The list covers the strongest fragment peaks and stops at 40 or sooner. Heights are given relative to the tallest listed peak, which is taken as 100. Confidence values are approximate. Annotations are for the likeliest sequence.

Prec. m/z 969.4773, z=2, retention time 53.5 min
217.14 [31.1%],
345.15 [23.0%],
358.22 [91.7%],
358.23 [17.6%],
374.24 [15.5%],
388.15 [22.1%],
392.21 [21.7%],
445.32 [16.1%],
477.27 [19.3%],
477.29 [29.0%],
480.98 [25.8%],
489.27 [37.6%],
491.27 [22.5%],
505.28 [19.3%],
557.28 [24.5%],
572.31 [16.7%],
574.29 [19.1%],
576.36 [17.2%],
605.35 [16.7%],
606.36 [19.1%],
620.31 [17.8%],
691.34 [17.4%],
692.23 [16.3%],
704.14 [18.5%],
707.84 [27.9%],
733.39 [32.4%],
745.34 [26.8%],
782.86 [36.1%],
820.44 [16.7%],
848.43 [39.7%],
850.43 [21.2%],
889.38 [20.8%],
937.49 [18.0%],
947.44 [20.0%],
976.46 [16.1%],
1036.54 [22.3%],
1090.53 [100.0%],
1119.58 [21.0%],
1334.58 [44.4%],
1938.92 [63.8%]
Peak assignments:
574.29,y5+
1090.53,y10+
1334.58,y12+
358.22,b3+
505.28,b4+
733.39,b6+
848.43,b7+
557.28,y5-NH3+
976.46,y9-NH3+
217.14,a2+
374.24,internal-LLF
388.15,internal-NSAD
489.27,internal-LFVE
Peptide: MLLFVEDPFNSADNVAR - 90%
Modified residues: none; Formula: C86H132N22O27S; Monoisotopic mass: 1936.9353 Da; Mass error: +2.4 ppm; Share of listed intensity explained: 45%; Bond coverage: 6 of 16; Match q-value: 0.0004; Source protein: Poly(A) RNA polymerase mitochondrial-like central palm domain-containing protein (CHLRE_06g280420v5, A0A2K3DPK8); Location: 366-382; Organism: Chlamydomonas reinhardtii

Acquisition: The sample was taken from Chlamydomonas reinhardtii. The sample: material: purified mitochondria; extract: immunoprecipitation eluate. Digestion of the proteins employed trypsin. Mass spectrometer used: Q Exactive.